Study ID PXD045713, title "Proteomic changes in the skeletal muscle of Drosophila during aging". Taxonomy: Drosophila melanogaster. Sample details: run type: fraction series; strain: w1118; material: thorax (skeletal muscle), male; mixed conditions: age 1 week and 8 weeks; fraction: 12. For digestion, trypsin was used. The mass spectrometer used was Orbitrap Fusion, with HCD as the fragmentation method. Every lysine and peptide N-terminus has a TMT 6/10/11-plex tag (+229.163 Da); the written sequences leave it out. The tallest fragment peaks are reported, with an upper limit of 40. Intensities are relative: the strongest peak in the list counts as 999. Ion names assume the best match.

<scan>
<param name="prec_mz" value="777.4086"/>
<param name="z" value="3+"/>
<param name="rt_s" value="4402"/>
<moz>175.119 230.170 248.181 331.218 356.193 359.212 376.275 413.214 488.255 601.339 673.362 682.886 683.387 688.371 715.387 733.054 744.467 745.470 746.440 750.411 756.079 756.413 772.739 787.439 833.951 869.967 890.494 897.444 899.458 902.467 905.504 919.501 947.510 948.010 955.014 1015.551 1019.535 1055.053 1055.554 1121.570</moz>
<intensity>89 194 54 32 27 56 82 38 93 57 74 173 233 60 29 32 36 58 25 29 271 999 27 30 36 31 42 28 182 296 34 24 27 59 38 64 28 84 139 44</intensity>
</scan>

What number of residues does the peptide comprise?
Number of residues: 19.

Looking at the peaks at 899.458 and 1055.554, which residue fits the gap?
Here the gap is 156.096, a match for arginine (R) with its residue mass of 156.101.

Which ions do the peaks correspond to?
175.119	y1
673.362	y7
899.458	y9
1055.554	y10
359.212	b1
488.255	b2
601.339	b3
688.371	b4
787.439	b5
902.467	b6
1015.551	b7
356.193	y3-NH3
413.214	y4-NH3
331.218	a1
756.079	prec-CH4SO+++
230.170	tag ion

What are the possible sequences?
- EEISVDILM[Oxidation]RPEGSVGPTR, 99%

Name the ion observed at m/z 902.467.
Peak at m/z 902.467, assigned b6: the first 6 residues (EEISVD), charge 1+.

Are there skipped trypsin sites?
Zero.

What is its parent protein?
LP03547p (Srlp, Q9VG69), residues 119 to 137.

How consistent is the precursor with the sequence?
The calculated m/z equals 777.4123; accordingly, the error equals -4.8 ppm.